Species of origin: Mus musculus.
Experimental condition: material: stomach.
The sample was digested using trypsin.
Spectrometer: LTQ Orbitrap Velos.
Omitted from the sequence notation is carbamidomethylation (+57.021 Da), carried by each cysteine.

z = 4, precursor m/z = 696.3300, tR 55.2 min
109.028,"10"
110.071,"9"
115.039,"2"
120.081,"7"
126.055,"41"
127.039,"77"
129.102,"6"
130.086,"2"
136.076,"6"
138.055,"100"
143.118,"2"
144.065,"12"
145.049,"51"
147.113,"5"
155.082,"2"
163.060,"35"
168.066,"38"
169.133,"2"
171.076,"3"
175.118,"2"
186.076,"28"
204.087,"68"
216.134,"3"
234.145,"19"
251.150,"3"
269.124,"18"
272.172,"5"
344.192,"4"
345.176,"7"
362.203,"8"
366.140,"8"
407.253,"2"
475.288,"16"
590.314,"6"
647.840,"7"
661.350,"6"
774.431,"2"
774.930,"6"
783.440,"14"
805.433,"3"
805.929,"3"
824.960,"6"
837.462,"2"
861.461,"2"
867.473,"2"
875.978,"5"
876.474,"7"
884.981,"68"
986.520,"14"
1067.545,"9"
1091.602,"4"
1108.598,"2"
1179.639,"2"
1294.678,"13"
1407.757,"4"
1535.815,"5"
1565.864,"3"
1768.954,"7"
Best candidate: LHRLN(HexNAc2Hex5)ASIADLQSK
Certainty: fairly high
Competing matches: none found
PTMs: an N-glycan of composition HexNAc2Hex5 on N5; Calculated mass: 2781.2914 Da; Mass error: -0.2 ppm; Intensity explained: 59%; Backbone bonds with an ion: 10 of 13; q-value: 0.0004; Neutral mass: 2781.291 Da; Residues whose order the peaks leave open: L1-H2, L4-A6
Fragment assignments: 147.113 y(1) +K | 234.145 y(2) +S | 362.203 y(3) +Q | 475.288 y(4) +L | 590.314 y(5) +D | 661.350 y(6) +A | 774.431 y(7) +I | 861.461 y(8) +S | 251.150 b(2) +LH | 407.253 b(3) +R | 1091.602 b(10) | 129.102 y(1)-H2O | 130.086 y(1)-NH3 | 216.134 y(2)-H2O | 344.192 y(3)-H2O | 345.176 y(3)-NH3 | 138.055 ox HexNAc fragment | 144.065 ox HexNAc fragment | 168.066 ox HexNAc-2H2O | 186.076 ox HexNAc-H2O | 204.087 ox HexNAc | 366.140 ox HexHexNAc | 783.440 Y0^2 | 884.981 Y1^2 | 986.520 Y2^2 | 1067.545 Y3^2 | 1565.864 Y0 | 1768.954 Y1 | 110.071 imm(H)